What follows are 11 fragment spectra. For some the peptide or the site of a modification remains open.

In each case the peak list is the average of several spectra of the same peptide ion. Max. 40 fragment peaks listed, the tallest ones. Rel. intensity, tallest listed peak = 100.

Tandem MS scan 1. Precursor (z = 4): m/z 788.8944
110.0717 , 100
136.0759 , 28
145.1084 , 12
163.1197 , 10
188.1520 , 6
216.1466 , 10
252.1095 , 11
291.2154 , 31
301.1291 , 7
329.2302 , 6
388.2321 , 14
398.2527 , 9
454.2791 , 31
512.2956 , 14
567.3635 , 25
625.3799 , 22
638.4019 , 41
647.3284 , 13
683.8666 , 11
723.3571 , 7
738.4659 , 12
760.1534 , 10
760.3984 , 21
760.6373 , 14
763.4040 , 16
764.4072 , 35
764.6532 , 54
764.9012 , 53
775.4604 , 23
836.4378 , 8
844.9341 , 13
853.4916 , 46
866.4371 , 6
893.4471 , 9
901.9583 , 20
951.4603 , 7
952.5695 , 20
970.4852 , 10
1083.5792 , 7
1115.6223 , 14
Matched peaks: 291.2154 [y1+], 454.2791 [y2+], 567.3635 [y3+], 638.4019 [y4+], 775.4604 [y5+], 388.2321 [y5++], 1083.5792 [y8+], 763.4040 [y12++], 844.9341 [y13++], 901.9583 [y14++], 970.4852 [y15++], 647.3284 [y15+++], 216.1466 [b1+], 329.2302 [b2+], 723.3571 [b5+], 836.4378 [b6+], 951.4603 [b7+], 893.4471 [y14-NH3++], 398.2527 [b3-H3PO4+], 512.2956 [b4-H3PO4+], 625.3799 [b5-H3PO4+], 738.4659 [b6-H3PO4+], 853.4916 [b7-H3PO4+], 952.5695 [b8-H3PO4+], 1115.6223 [b9-H3PO4+], 683.8666 [b11-H3PO4++], 188.1520 [a1+], 764.4072 [precursor-H3PO4++++], 252.1095 [int. HN], 301.1291 [int. YH], 110.0717 [H immonium], 136.0759 [Y immonium], 145.1084 [intact tag], 764.6532 [precursor-H3PO4++++ M+1], 764.9012 [precursor-H3PO4++++ M+2]
Call: [+144.1021]-ALS[+79.9663]NLIDVYHNYSNIQGNHHALYK[+144.1021] (0.99)

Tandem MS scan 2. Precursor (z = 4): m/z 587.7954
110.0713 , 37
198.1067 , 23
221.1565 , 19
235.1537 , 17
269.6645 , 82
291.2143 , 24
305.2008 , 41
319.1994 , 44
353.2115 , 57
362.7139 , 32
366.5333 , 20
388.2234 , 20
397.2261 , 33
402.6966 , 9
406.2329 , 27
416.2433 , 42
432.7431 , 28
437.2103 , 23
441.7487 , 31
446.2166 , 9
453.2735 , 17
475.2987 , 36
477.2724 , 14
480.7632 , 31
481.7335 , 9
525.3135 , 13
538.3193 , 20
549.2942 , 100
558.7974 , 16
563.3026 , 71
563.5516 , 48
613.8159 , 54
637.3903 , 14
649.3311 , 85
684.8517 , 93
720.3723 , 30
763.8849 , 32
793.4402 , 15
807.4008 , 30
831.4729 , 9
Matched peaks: 291.2143 [y1+], 475.2987 [y3+], 831.4729 [y6+], 416.2433 [y6++], 480.7632 [y7++], 549.2942 [y8++], 366.5333 [y8+++], 613.8159 [y9++], 649.3311 [y10++], 684.8517 [y11++], 720.3723 [y12++], 763.8849 [y13++], 807.4008 [y14++], 235.1537 [b3++], 538.3193 [b4-H3PO4+], 269.6645 [b4-H3PO4++], 637.3903 [b5-H3PO4+], 319.1994 [b5-H3PO4++], 362.7139 [b6-H3PO4++], 402.6966 [b6-H2O++], 406.2329 [b7-H3PO4++], 446.2166 [b7-H2O++], 441.7487 [b8-H3PO4++], 481.7335 [b8-H2O++], 477.2724 [b9-H3PO4++], 563.3026 [precursor-H3PO4++++], 110.0713 [H immonium], 563.5516 [precursor-H3PO4++++ M+1]
Call: [+144.1021]-RPAS[+79.9663]VSSAAAEHEAREPSK[+144.1021] (0.95)

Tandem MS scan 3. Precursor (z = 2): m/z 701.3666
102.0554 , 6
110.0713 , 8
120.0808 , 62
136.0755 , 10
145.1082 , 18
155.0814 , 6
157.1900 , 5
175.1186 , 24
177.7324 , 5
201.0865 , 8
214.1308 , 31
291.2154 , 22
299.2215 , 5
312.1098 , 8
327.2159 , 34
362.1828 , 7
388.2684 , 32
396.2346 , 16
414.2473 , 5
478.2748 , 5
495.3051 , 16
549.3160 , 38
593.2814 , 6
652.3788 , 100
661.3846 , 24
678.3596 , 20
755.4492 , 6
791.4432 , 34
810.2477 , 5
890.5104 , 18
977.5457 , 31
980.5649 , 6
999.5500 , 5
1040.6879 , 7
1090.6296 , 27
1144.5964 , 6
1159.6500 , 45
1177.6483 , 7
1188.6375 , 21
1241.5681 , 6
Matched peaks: 175.1186 [y1+], 549.3160 [y5+], 678.3596 [y6+], 791.4432 [y7+], 890.5104 [y8+], 977.5457 [y9+], 1090.6296 [y10+], 312.1098 [b1+], 362.1828 [y3-NH3+], 327.2159 [b2-H3PO4+], 414.2473 [b3-H3PO4+], 593.2814 [b4-H2O+], 755.4492 [b6-H3PO4+], 652.3788 [precursor-H3PO4++], 102.0554 [E immonium], 120.0808 [F immonium], 145.1082 [intact tag]
Call: [+144.1021]-S[+79.9663]LSVLEGLGFR (0.99)

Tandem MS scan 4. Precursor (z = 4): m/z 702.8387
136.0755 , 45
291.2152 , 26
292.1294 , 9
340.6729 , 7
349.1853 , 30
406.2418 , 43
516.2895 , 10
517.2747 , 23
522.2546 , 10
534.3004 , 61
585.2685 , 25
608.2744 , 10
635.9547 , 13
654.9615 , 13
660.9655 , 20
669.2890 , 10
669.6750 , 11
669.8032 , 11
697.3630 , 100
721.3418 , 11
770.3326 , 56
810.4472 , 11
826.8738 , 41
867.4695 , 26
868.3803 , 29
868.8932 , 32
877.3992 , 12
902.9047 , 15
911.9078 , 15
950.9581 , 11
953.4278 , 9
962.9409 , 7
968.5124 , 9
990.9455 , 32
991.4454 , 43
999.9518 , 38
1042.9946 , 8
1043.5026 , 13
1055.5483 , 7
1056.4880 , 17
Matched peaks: 291.2152 [y1+], 406.2418 [y2+], 534.3004 [y3+], 697.3630 [y4+], 349.1853 [y4++], 810.4472 [y5+], 867.4695 [y6+], 968.5124 [y7+], 1055.5483 [y8+], 770.3326 [b12++], 826.8738 [b13++], 877.3992 [b14++], 999.9518 [b17++], 1056.4880 [b18++], 516.2895 [y3-H2O+], 517.2747 [y3-NH3+], 340.6729 [y4-NH3++], 1043.5026 [b8-H3PO4+], 522.2546 [b8-H3PO4++], 721.3418 [b12-H3PO4++], 868.8932 [b14-NH3++], 911.9078 [b15-H2O++], 950.9581 [b17-H3PO4++], 990.9455 [b17-H2O++], 991.4454 [b17-NH3++], 292.1294 [int. YQ], 136.0755 [Y immonium]
Call: [+144.1021]-QGFPDRES[+79.9663]PVSDLTSTGLYQDK[+144.1021] (0.98)

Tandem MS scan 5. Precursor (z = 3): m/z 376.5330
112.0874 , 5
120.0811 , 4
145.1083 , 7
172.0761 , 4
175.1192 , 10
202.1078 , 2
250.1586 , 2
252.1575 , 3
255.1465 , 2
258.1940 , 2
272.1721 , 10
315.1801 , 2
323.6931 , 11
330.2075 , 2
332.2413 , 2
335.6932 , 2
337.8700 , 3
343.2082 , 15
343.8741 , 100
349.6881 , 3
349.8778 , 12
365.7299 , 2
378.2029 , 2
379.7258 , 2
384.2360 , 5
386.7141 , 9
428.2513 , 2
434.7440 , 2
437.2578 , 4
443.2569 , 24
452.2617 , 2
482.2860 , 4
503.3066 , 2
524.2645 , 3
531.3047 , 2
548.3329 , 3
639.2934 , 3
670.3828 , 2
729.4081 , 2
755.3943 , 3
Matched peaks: 175.1192 [y1+], 272.1721 [y2+], 343.2082 [y3+], 250.1586 [y4++], 323.6931 [y5++], 258.1940 [b1+], 255.1465 [y2-NH3+], 482.2860 [y4-NH3+], 315.1801 [y5-NH3++], 386.7141 [y7-H3PO4++], 384.2360 [b3-H3PO4+], 531.3047 [b4-H3PO4+], 379.7258 [b6-H3PO4++], 428.2513 [b7-H3PO4++], 343.8741 [precursor-H3PO4+++], 112.0874 [R-NH3 immonium], 120.0811 [F immonium], 145.1083 [intact tag]
Call: [+144.1021]-LGS[+79.9663]FRAPR (0.99)

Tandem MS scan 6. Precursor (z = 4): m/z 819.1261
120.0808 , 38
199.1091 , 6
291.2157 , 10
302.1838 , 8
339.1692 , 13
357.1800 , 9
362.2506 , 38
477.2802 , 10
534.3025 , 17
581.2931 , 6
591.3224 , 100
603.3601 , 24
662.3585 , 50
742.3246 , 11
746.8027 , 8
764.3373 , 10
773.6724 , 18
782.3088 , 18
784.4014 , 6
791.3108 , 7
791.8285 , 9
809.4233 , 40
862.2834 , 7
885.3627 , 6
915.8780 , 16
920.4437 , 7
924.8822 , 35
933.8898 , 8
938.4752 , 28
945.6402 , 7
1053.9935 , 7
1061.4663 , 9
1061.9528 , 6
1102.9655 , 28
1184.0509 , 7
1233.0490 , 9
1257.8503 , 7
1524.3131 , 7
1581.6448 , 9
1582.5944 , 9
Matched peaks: 291.2157 [y1+], 362.2506 [y2+], 477.2802 [y3+], 534.3025 [y4+], 591.3224 [y5+], 662.3585 [y6+], 809.4233 [y7+], 938.4752 [y8+], 1581.6448 [b12+], 791.3108 [b12++], 933.8898 [b15++], 1061.4663 [b18++], 1233.0490 [b21++], 920.4437 [y8-H2O+], 764.3373 [b6-H3PO4+], 746.8027 [b11-H2O++], 742.3246 [b12-H3PO4++], 782.3088 [b12-H2O++], 924.8822 [b15-H2O++], 1102.9655 [b19-H2O++], 1184.0509 [b21-H3PO4++], 199.1091 [int. TP], 357.1800 [int. APST], 120.0808 [F immonium], 1061.9528 [b18++ M+1]
Call: [+144.1021]-SNS[+79.9663]FSDEREFSAPSTPTGTLEFAGGDAK[+144.1021] (0.35); or [+144.1021]-S[+79.9663]NSFSDEREFSAPSTPTGTLEFAGGDAK[+144.1021] (0.35); or [+144.1021]-SNSFS[+79.9663]DEREFSAPSTPTGTLEFAGGDAK[+144.1021] (0.15)
Localization is not certain.

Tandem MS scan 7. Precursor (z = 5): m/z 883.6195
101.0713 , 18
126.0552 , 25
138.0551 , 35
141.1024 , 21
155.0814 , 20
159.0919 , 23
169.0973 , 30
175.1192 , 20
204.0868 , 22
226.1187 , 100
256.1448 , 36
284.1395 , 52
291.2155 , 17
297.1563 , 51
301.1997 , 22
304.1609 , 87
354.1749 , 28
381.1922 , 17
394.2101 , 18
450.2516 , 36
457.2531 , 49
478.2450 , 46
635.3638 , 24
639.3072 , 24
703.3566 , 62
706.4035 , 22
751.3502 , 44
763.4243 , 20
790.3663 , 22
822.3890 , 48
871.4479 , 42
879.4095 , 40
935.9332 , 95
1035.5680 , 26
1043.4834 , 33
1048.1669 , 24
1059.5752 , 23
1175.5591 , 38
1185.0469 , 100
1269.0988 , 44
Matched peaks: 175.1192 [y1+], 304.1609 [y2+], 639.3072 [y11++], 935.9332 [y16++], 1043.4834 [y18++], 1185.0469 [y20++], 790.3663 [y20+++], 1269.0988 [y22++], 1048.1669 [y27+++], 301.1997 [b2+], 751.3502 [b6+], 822.3890 [b7+], 879.4095 [b8+], 1175.5591 [b11+], 457.2531 [b4-H3PO4+], 141.1024 [int. PA-CO], 155.0814 [int. GP], 169.0973 [int. PA], 226.1187 [int. QP], 256.1448 [int. PW-CO], 284.1395 [int. PW], 297.1563 [int. PAQ], 354.1749 [int. GPAQ], 381.1922 [int. PPW], 394.2101 [int. PAQP], 478.2450 [int. PPPW], 703.3566 [int. PPPWPQ], 101.0713 [Q immonium], 159.0919 [W immonium]
Call: [+144.1021]-GVSS[+79.9663]PVAGPAQPPPWPQPAPWSQPAFYDSSEQIASRDER (0.75); or [+144.1021]-GVS[+79.9663]SPVAGPAQPPPWPQPAPWSQPAFYDSSEQIASRDER (0.15)
Localization is not certain.

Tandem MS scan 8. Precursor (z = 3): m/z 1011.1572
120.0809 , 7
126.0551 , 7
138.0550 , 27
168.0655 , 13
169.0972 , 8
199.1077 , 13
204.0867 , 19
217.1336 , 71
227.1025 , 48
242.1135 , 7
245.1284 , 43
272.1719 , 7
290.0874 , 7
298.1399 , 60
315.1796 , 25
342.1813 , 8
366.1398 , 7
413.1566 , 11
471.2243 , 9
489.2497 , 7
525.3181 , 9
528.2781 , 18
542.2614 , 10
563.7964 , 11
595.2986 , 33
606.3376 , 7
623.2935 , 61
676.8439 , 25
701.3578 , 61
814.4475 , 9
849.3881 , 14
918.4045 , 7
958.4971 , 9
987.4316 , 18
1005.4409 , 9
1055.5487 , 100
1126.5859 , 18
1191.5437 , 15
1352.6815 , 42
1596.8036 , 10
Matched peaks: 272.1719 [y2+], 701.3578 [y7+], 814.4475 [y8+], 958.4971 [y10+], 1055.5487 [y11+], 528.2781 [y11++], 1126.5859 [y12+], 563.7964 [y12++], 1352.6815 [y14+], 676.8439 [y14++], 1596.8036 [y16+], 413.1566 [b2+], 623.2935 [b4+], 849.3881 [b6+], 1191.5437 [b10+], 342.1813 [y7-H2O++], 315.1796 [b2-H3PO4+], 525.3181 [b4-H3PO4+], 918.4045 [b7-H2O+], 1005.4409 [b8-H2O+], 595.2986 [a4+], 169.0972 [int. PA], 199.1077 [int. PE-CO], 217.1336 [int. PF-CO], 227.1025 [int. PE], 242.1135 [int. PGS], 245.1284 [int. PF], 298.1399 [int. PEA], 471.2243 [int. PFPE], 489.2497 [int. PFPF], 542.2614 [int. PFPEA], 120.0809 [F immonium]
Call: [+144.1021]-TS[+79.9663]PIPESSPAPFPFPEAPGSLPSSSAPR (0.85)

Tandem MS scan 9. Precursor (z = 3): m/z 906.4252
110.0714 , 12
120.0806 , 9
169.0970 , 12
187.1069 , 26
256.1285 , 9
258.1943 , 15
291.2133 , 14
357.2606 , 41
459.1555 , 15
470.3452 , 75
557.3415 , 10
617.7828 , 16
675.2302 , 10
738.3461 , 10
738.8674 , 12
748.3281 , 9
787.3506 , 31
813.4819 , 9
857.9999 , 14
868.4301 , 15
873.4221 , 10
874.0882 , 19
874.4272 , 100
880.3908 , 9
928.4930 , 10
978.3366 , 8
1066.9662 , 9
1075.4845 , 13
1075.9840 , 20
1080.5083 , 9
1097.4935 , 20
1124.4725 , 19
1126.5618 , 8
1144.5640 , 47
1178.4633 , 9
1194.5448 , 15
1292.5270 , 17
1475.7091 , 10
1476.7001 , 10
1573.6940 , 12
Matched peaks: 187.1069 [y2+], 1178.4633 [y10+], 1292.5270 [y11+], 1573.6940 [y14+], 787.3506 [y14++], 1124.4725 [y20++], 258.1943 [b1+], 357.2606 [b2+], 470.3452 [b3+], 928.4930 [b7+], 1144.5640 [b9+], 169.0970 [y2-H2O+], 256.1285 [y3-H3PO4+], 880.3908 [y8-H3PO4+], 1080.5083 [y10-H3PO4+], 1194.5448 [y11-H3PO4+], 1475.7091 [y14-H3PO4+], 1075.4845 [y20-H3PO4++], 1126.5618 [b9-H2O+], 459.1555 [int. PMDD], 675.2302 [int. PMDDSE], 110.0714 [H immonium], 1075.9840 [y20-H3PO4++ M+1], 1476.7001 [y14-H3PO4+ M+1]
Call: [+144.1021]-LVLPMDDSEPALNSLDDTRHS[+79.9663]PA (0.90); or [+144.1021]-LVLPMDDSEPALNSLDDT[+79.9663]RHSPA (0.05)
Localization is not certain.

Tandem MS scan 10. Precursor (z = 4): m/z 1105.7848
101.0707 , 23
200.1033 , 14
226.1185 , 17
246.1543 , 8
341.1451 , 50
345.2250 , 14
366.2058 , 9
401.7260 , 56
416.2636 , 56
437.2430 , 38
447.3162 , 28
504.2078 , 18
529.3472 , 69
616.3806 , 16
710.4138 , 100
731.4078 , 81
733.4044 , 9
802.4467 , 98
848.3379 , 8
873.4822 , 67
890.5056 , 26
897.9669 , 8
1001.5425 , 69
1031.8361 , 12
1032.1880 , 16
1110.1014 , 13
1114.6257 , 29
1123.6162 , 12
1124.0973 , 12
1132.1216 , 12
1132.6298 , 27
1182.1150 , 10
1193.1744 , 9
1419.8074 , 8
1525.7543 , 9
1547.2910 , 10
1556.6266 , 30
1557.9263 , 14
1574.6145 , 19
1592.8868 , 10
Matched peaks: 447.3162 [y2+], 710.4138 [y11++], 246.1543 [b1+], 345.2250 [b2+], 416.2636 [b3+], 529.3472 [b4+], 616.3806 [b5+], 731.4078 [b6+], 802.4467 [b7+], 873.4822 [b8+], 1001.5425 [b9+], 1114.6257 [b10+], 1132.1216 [y20-H3PO4++], 200.1033 [int. AQ], 226.1185 [int. PQ], 341.1451 [int. PQD], 504.2078 [int. PQDY], 101.0707 [Q immonium], 1132.6298 [y20-H3PO4++ M+1]
Call: [+144.1021]-TVAISDAAQLPQDYC[+57.0215]TT[+79.9663]PGGTLFSTT[+79.9663]PGGTRIIYDRK[+144.1021] (0.30); or [+144.1021]-TVAISDAAQLPQDYC[+57.0215]TT[+79.9663]PGGTLFS[+79.9663]TTPGGTRIIYDRK[+144.1021] (0.15); or [+144.1021]-TVAISDAAQLPQDYC[+57.0215]TT[+79.9663]PGGT[+79.9663]LFSTTPGGTRIIYDRK[+144.1021] (0.05); or [+144.1021]-TVAISDAAQLPQDYC[+57.0215]T[+79.9663]TPGGTLFSTT[+79.9663]PGGTRIIYDRK[+144.1021] (0.05)
Localization is not certain.

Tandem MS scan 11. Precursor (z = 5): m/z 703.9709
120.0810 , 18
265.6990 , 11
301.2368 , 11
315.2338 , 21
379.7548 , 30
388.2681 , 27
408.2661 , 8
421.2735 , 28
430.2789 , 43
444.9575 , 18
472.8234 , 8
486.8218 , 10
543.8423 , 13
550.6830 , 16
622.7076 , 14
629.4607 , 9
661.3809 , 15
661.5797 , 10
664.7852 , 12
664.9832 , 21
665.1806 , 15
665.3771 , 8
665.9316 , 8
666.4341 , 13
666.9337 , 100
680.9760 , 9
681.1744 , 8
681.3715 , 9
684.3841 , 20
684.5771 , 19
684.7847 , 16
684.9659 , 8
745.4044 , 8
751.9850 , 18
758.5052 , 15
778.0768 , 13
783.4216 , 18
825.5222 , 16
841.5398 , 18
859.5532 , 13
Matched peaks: 388.2681 [y2+], 666.9337 [y8++], 444.9575 [y8+++], 751.9850 [y10++], 825.5222 [y11++], 550.6830 [y11+++], 265.6990 [b2++], 629.4607 [b3+], 315.2338 [b3++], 758.5052 [b4+], 379.7548 [b4++], 859.5532 [b5+], 430.2789 [b5++], 486.8218 [b6++], 543.8423 [b7++], 841.5398 [b5-H2O+], 421.2735 [b5-H2O++], 120.0810 [F immonium]
Call: [+144.1021]-K[+144.1021]IVETINSDS[+79.9663]DS[+79.9663]EFGIPK[+144.1021]K[+144.1021]TTTPK[+144.1021] (0.35); or [+144.1021]-K[+144.1021]IVETINS[+79.9663]DS[+79.9663]DSEFGIPK[+144.1021]K[+144.1021]TTTPK[+144.1021] (0.25); or [+144.1021]-K[+144.1021]IVETINS[+79.9663]DSDS[+79.9663]EFGIPK[+144.1021]K[+144.1021]TTTPK[+144.1021] (0.25)
Localization is not certain.

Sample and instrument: Sample origin: Mus musculus. Tandem mass spectra were obtained by HCD.